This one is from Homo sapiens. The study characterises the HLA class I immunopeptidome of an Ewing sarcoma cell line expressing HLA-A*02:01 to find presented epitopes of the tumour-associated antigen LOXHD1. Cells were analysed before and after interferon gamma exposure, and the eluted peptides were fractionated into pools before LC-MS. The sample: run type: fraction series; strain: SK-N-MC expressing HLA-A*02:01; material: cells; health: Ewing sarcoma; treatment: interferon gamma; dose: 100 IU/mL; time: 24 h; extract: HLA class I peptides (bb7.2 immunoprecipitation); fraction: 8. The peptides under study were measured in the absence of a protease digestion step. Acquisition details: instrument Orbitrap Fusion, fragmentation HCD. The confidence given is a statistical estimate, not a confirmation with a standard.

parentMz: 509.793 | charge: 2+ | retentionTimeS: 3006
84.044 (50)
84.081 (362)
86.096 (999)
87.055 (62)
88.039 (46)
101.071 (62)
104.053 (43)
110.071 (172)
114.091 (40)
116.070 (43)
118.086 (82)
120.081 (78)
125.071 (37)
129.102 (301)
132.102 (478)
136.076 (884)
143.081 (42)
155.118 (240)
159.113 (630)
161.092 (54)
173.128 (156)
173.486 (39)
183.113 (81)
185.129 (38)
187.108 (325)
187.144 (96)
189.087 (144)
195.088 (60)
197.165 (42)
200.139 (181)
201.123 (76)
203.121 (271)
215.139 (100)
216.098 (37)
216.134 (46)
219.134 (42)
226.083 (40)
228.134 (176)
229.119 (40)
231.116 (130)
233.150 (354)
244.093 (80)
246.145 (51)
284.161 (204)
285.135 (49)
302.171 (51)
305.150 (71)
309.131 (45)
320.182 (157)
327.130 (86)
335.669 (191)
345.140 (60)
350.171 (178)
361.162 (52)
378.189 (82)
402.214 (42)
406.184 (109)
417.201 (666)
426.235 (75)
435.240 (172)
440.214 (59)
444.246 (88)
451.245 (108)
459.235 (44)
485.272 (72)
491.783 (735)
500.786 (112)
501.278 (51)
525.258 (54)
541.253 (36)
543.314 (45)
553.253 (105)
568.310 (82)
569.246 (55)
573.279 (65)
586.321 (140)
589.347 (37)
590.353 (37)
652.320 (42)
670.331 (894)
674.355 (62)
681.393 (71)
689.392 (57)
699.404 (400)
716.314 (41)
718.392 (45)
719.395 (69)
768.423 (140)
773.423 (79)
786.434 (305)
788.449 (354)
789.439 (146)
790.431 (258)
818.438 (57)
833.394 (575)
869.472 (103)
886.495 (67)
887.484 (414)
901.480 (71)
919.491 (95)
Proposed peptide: KLNETISTL
P(correct): 0.98
Modified residues: none
Elemental formula: C44H79N11O16
Bonds covered: 5 of 8
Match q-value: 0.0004
Source protein: Calmodulin-regulated spectrin-associated protein 1 (CAMSAP1, Q5T5Y3)
Position in protein: 1026-1034
Assigned peaks: 86.096 is imm L/I | 132.102 is y1 | 887.484 is b8 | 699.404 is b6 | 84.081 is imm K-NH3 | 233.150 is y2 | 786.434 is b7 | 435.240 is b8-H2O(2+) | 320.182 is y3 | 586.321 is b5 | 768.423 is b7-H2O | 500.786 is p-H2O(2+) | 869.472 is b8-H2O | 215.139 is y2-H2O | 444.246 is b8(2+) | 327.130 is internal-NET-H2O | 568.310 is b5-H2O | 485.272 is b4 | 681.393 is b6-H2O | 87.055 is imm N | 345.140 is internal-NET | 501.278 is p-NH3(2+) | 302.171 is y3-H2O | 84.044 is imm E-H2O | 114.091 is y1-H2O